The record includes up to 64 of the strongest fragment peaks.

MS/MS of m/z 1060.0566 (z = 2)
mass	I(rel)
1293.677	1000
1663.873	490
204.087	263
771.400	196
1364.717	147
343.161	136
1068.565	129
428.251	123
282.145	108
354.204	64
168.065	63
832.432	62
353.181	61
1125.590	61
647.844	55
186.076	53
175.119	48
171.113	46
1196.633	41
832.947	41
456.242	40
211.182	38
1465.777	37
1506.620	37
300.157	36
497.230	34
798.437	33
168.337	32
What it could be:
1) GLDGLPTTAPAGPSLPIQEER (firm, 99%)
Monoisotopic mass: 2118.0957 Da
Intensity explained: 78%
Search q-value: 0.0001
Protein: Fibulin-2 (FBLN2, P98095)
Taxon: Homo sapiens
Measured neutral mass: 2118.099 Da
Residues whose order the peaks leave open: G1-L2, D3-G4, P6-T7, P13-L15, P16-E20
Fragment annotation: 1293.677 is y12 | 1663.873 is y16 | 771.400 is y6 | 1364.717 is y13 | 343.161 is b4 | 1068.565 is y9 | 428.251 is a5 | 282.145 is int PTT-H2O | 832.432 is y16++ | 1125.590 is y10 | 175.119 is y1 | 171.113 is b2 | 1196.633 is y11 | 456.242 is b5 | 1465.777 is y14 | 300.157 is int PTT

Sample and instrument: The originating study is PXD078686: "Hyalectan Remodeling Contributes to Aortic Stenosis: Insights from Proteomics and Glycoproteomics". Sample species: Homo sapiens. Sample conditions: material: aortic valve leaflet; extract: 4 M guanidine hydrochloride extract (core matrisome), deglycosylated. Proteolysis: trypsin. The spectra come from Q Exactive HF, and fragmentation was by HCD.